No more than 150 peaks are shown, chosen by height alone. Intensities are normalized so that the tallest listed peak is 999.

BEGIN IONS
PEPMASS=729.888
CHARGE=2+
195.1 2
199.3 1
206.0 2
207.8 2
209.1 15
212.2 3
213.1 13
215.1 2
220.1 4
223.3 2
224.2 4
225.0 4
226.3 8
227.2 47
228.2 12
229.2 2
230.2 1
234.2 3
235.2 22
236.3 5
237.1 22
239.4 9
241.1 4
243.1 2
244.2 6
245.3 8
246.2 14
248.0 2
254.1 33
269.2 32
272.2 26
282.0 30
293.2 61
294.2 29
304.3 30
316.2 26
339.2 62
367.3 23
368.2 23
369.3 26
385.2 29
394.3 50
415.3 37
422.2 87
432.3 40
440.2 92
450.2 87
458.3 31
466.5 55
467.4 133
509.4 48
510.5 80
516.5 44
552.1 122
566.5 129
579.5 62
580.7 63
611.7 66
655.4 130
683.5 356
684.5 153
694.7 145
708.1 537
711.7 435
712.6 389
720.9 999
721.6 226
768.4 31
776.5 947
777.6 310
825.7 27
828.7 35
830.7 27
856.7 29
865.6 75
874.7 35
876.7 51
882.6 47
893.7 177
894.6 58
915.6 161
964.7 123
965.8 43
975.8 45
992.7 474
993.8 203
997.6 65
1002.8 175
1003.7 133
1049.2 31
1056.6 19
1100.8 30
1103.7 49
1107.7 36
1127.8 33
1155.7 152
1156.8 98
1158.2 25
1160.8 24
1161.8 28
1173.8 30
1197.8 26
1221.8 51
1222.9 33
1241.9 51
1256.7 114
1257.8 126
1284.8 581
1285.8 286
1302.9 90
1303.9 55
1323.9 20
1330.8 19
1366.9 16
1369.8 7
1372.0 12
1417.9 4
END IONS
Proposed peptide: (pyro)-QGIGTSRPIVYER 0.99
Modifications: cyclisation to pyroglutamate on the N-terminus | Chemical formula: C64H103N19O20 | Monoisotopic mass: 1457.7627 Da | Explained intensity: 58% | Bonds covered: 7 of 12 | Observed mass: 1457.761 Da
Ions assigned: 304.3 -> y2; 339.2 -> b4; 422.2 -> b5-H2O; 440.2 -> b5; 450.2 -> y3-NH3; 467.4 -> y3; 509.4 -> b6-H2O; 510.5 -> y8 2+; 552.1 -> y9-H2O 2+; 566.5 -> y4; 655.4 -> a7; 683.5 -> b7; 684.5 -> b7 iso1; 720.9 -> precursor-H2O 2+; 776.5 -> y6; 777.6 -> y6 iso1; 865.6 -> a9; 893.7 -> b9; 894.6 -> b9 iso1; 915.6 -> y7-NH3; 992.7 -> b10; 993.8 -> b10 iso1; 1103.7 -> y9-NH3; 1155.7 -> b11; 1156.8 -> b11 iso1; 1160.8 -> y10-NH3; 1284.8 -> b12; 1285.8 -> b12 iso1

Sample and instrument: The specimen is from Staphylococcus aureus subsp. aureus str. Newman. Recorded for this sample: strain: Newman; material: cells; medium: chemically defined medium without methionine; treatment: methionine addition after methionine deprivation; dose: 10 mM methionine. The proteins were cleaved with trypsin. Expect fragment mass errors of up to 0.5 m/z.